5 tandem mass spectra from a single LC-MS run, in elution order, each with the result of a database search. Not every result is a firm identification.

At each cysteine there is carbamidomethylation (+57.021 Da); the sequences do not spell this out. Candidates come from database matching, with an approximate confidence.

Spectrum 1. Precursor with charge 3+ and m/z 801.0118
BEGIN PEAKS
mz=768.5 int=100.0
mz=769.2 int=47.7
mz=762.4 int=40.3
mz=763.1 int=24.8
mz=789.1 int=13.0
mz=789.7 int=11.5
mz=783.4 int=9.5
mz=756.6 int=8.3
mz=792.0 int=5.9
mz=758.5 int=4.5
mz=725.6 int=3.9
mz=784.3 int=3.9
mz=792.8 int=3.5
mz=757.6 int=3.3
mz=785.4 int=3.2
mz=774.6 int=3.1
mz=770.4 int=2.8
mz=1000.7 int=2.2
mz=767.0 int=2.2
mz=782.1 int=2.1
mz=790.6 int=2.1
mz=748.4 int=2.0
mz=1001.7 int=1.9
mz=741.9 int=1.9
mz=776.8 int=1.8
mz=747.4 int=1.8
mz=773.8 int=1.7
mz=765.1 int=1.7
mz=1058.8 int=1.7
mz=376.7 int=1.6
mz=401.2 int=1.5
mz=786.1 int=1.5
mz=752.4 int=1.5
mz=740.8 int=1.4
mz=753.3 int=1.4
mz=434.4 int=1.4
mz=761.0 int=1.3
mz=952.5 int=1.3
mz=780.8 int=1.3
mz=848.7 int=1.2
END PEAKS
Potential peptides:
1. ERDHS[+79.9663]PTPSVFNSDEERYR | 20%
2. ERDHSPTPS[+79.9663]VFNSDEERYR | 10%
3. ERDHSPTPSVFNS[+79.9663]DEERYR | 10%
The doubt is over which residue is modified.
Neutral mass: 2400.014 Da
Peak annotations, taking the likeliest candidate: 768.5 p-H3PO4(3+)

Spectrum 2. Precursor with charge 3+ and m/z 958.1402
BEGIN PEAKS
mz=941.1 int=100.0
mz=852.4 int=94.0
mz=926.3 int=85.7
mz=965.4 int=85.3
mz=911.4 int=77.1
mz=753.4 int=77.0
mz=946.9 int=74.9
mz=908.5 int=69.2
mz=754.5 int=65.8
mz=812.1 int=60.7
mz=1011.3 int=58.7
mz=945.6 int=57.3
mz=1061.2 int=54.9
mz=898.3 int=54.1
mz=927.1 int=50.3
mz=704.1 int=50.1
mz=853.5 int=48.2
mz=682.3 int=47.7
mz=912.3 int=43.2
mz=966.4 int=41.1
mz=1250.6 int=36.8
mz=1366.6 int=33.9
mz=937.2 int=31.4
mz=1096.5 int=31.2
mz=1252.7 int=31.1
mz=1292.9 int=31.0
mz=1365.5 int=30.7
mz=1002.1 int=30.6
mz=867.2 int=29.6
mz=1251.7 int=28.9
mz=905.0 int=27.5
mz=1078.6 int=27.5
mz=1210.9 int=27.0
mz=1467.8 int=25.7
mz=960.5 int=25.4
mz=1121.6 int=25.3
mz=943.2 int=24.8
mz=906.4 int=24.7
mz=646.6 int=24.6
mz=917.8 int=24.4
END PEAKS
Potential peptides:
1. SPGQLQRPTGVAVDTN[+0.9840]GDIIVADYDNR | 95%
Elemental formula: C121H194N36O45; Share of listed intensity explained: 50%; Neutral mass: 2871.399 Da; Order not fixed by the main ion series: S1-G10, A12-V13, G17-D18, D23-D25, N26-R27
Peak annotations: 646.6 b13(2+), 682.3 y5, 704.1 b14(2+), 753.4 y6, 812.1 b16(2+), 852.4 y7, 853.5 y7 isotope, 898.3 b18(2+), 926.3 y17(2+), 965.4 y8, 966.4 y8 isotope, 1011.3 b20(2+), 1078.6 y9, 1096.5 b22(2+), 1121.6 b11, 1250.6 y11, 1251.7 y11 isotope, 1292.9 b25(2+), 1365.5 y12

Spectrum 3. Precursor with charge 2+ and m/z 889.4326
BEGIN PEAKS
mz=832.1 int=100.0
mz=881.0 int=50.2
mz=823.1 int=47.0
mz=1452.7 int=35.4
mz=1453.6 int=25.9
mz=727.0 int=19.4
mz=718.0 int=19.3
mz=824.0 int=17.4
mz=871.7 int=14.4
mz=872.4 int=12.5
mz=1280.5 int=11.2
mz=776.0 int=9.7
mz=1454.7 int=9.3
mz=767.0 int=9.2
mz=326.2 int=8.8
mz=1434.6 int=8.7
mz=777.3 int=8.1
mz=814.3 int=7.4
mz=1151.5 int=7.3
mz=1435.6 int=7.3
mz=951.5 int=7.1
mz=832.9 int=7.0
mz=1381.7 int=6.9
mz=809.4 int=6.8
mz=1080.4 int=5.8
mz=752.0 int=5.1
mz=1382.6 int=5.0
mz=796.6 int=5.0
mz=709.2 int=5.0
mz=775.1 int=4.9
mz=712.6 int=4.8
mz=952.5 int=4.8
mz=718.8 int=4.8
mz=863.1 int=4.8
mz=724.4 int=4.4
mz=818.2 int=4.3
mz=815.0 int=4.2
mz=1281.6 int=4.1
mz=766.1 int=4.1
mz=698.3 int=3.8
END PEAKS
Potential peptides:
1. TN[+0.9840]HQLENLEAETAPLP | 60%
2. TNHQ[+0.9840]LENLEAETAPLP | 25%
3. TNHQLEN[+0.9840]LEAETAPLP | 10%
The doubt is over which residue is modified.
Neutral mass: 1776.851 Da
Peak annotations, taking the likeliest candidate: 326.2 y3 or a3, 698.3 y7, 718.0 b13-H2O(2+), 724.4 b6, 727.0 b13(2+), 809.4 y8-H2O, 823.1 b15-H2O(2+), 832.1 b15(2+), 951.5 b8, 952.5 b8 isotope, 1080.4 b9, 1151.5 b10, 1280.5 b11, 1281.6 b11 isotope, 1381.7 b12, 1382.6 b12 isotope, 1434.6 b13-H2O, 1452.7 b13, 1453.6 b13 isotope

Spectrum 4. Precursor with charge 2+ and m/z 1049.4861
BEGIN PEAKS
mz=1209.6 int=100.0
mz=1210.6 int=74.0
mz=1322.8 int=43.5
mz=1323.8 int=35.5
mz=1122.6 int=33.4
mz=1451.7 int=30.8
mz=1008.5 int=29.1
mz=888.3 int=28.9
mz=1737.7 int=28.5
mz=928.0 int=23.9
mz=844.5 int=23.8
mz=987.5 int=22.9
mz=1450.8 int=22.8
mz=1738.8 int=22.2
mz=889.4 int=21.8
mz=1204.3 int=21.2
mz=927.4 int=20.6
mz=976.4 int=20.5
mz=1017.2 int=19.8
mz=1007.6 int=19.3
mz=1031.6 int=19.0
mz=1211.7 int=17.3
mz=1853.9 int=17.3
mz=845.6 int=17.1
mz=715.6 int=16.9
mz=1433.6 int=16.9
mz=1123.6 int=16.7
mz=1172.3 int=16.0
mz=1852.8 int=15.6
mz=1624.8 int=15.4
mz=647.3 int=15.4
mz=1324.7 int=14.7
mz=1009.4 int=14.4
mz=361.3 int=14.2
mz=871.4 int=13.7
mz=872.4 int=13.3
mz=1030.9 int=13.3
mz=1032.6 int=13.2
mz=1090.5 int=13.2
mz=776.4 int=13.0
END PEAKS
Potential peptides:
1. DQM[+15.9949]QQQ[+0.9840]LSDYEQLLDVK | 45%
2. DQ[+0.9840]M[+15.9949]QQQLSDYEQLLDVK | 20%
3. DQM[+15.9949]Q[+0.9840]QQLSDYEQLLDVK | 20%
4. DQM[+15.9949]QQ[+0.9840]QLSDYEQLLDVK | 15%
The doubt is over which residue is modified.
Neutral mass: 2096.958 Da
Peak annotations, taking the likeliest candidate: 361.3 y3, 647.3 b5, 715.6 y6, 776.4 b6, 844.5 y7, 871.4 b7-H2O, 889.4 b7, 928.0 y15(2+), 976.4 b8, 1007.6 y8, 1122.6 y9, 1123.6 y9 isotope, 1209.6 y10, 1210.6 y10 isotope, 1322.8 y11, 1323.8 y11 isotope, 1433.6 y12-H2O, 1451.7 y12, 1624.8 b13, 1737.7 b14, 1738.8 b14 isotope, 1852.8 b15, 1853.9 b15 isotope

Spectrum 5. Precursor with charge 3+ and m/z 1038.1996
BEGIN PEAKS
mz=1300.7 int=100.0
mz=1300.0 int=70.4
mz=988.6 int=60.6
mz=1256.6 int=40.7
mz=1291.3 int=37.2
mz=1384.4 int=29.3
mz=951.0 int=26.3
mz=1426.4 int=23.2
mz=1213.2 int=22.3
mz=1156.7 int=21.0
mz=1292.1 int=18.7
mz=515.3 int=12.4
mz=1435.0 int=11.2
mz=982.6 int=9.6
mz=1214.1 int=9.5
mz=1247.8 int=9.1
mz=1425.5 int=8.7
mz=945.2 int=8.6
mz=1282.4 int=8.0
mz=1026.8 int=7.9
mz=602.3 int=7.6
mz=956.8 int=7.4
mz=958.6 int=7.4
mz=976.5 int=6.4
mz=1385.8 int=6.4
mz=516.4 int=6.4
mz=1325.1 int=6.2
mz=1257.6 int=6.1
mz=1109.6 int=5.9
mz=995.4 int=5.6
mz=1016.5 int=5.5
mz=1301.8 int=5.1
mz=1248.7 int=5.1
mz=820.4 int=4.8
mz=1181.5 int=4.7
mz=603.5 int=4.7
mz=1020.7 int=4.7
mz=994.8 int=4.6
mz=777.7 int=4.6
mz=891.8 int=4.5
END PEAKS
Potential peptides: no confident match
Neutral mass: 3111.577 Da

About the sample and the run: Taxonomy: Mus musculus. HA-tagged mu-opioid receptor (HA-MOP) knock-in mice were used to immunoisolate the receptor from brain, to map agonist-induced phosphorylation and to look for peptides of proposed C-terminal splice variants. Mice received saline, morphine, fentanyl or etonitazene, and the HA-MOP gel band of each brain immunoprecipitate was analysed by repeated nanoLC-MS/MS injections. Experimental condition: material: brain HA immunoprecipitate, HA-MOP gel band; genotype: HA-MOP knock-in (HA-tagged Oprm1); treatment: morphine; dose: 30 mg/kg i.p; time: 30 min; extract: anti-HA immunoprecipitation, in-gel tryptic digest. The protease here was trypsin. MS2 spectra: CID, acquired on LTQ Orbitrap Velos. Fragment masses are of low resolution, good to about 0.5 m/z.